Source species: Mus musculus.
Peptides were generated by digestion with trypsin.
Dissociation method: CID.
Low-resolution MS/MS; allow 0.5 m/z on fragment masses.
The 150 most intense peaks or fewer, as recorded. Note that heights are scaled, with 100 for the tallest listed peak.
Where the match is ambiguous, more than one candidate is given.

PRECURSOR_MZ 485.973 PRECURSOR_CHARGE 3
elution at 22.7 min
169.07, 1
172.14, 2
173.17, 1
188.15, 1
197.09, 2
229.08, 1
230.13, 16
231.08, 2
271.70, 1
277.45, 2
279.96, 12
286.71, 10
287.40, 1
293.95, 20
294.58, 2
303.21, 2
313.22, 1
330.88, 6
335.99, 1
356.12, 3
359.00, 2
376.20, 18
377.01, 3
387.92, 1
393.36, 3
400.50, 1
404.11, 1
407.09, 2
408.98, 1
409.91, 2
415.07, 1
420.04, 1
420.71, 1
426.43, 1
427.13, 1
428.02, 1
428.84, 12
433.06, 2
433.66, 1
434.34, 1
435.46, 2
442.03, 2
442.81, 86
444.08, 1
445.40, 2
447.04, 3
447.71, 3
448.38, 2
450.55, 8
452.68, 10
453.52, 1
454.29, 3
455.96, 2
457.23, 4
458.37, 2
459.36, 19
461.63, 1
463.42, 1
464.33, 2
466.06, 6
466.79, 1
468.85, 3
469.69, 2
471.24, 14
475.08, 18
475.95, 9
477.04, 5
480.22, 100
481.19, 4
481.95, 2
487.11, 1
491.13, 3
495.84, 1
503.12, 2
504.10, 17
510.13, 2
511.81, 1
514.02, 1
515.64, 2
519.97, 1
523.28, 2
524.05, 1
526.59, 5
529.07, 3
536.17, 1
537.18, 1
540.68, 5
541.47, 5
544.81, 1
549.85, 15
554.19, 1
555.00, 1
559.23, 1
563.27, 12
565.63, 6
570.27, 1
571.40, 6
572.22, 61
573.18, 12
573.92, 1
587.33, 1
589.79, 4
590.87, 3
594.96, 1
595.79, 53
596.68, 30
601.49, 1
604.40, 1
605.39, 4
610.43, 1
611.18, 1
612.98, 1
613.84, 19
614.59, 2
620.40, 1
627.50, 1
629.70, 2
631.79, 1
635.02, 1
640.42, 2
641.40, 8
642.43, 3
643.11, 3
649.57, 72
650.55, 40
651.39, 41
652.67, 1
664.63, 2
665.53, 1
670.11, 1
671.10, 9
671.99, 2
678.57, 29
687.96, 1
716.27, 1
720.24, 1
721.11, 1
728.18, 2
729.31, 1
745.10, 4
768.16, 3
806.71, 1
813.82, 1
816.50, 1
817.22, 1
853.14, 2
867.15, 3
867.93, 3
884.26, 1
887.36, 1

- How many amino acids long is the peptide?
  10 amino acid residues.

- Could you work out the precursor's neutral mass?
  The expression (m/z − 1.00728) × 3 evaluates to 1454.897 Da.

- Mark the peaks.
  y1 (376.20); y9++ (563.27); b3 (475.08); b5 (671.10); b6 (728.18); b9++ (540.68); a3 (447.04); y3++ or b4++ (286.71); y6++ or b7++ (442.81); y3 or b4 (572.22); p-H2O+++ (480.22); y1 13C (377.01); b5 13C (671.99); b6 13C (729.31)

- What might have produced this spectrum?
  (tmt)-TGSPVGRPVK(tmt) (0.99)

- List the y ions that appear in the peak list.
  y1 and y9.

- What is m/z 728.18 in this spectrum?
  m/z 728.18 is assigned as b6, that is, the first 6 residues (TGSPVG), charge 1+.